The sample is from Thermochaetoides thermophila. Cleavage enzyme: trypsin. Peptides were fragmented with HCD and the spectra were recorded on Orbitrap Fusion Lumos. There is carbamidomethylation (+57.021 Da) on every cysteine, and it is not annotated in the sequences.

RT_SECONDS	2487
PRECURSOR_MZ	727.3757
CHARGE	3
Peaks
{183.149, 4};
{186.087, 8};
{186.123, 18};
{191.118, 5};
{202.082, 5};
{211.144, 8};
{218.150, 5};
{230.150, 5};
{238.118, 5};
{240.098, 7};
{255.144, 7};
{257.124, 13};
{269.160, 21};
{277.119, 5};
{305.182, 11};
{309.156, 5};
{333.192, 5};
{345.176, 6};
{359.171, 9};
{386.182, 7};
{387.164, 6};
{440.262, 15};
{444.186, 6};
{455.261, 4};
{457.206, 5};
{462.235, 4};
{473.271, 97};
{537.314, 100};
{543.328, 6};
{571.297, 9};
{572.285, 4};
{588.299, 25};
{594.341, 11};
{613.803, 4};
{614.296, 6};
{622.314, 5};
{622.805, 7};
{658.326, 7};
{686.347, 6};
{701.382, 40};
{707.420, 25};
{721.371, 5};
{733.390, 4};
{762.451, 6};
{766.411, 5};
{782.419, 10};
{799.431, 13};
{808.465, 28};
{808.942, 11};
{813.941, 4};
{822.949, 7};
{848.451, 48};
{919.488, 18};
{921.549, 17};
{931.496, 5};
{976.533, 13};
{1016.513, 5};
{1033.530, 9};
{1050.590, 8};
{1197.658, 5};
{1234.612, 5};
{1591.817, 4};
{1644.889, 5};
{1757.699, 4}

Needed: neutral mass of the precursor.
The calculation (m/z − 1.00728) × 3 returns 2179.105 Da.

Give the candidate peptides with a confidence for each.
QGAFGKPLFSNNAFIDPASAK
Chance of being right: 99%
Close rivals: none found

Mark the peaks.
int(PL-CO) = 183.149 | b2 = 186.087 | int(GK) = 186.123 | int(SN) = 202.082 | int(PL) = 211.144 | y2 = 218.150 | b3-NH3 = 240.098 | b3 = 257.124 | y3 = 305.182 | int(FGK) = 333.192 | b4-H2O = 386.182 | b4-NH3 = 387.164 | b5-NH3 = 444.186 | y5-H2O = 455.261 | int(LFSN) = 462.235 | y5 = 473.271 | b6-H2O = 571.297 | b6-NH3 = 572.285 | y6 = 588.299 | b12-H2O++ = 622.314 | b12-NH3++ = 622.805 | b13-NH3++ = 658.326 | y7 = 701.382 | parent-H2O+++ = 721.371 | b8-NH3 = 782.419 | y8 = 848.451 | y9 = 919.488 | b10-NH3 = 1016.513 | y12 = 1234.612 | y15 = 1591.817

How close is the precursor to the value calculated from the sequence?
Using the theoretical m/z of 727.3760, one obtains an error of -0.4 ppm.

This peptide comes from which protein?
Actin interacting protein 3 C-terminal domain-containing protein (CTHT_0015710, G0S222, Chaetomium thermophilum), residues 883 to 903.

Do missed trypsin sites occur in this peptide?
No.

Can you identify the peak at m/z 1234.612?
m/z 1234.612 is y12: the last 12 residues (SNNAFIDPASAK), charge 1+.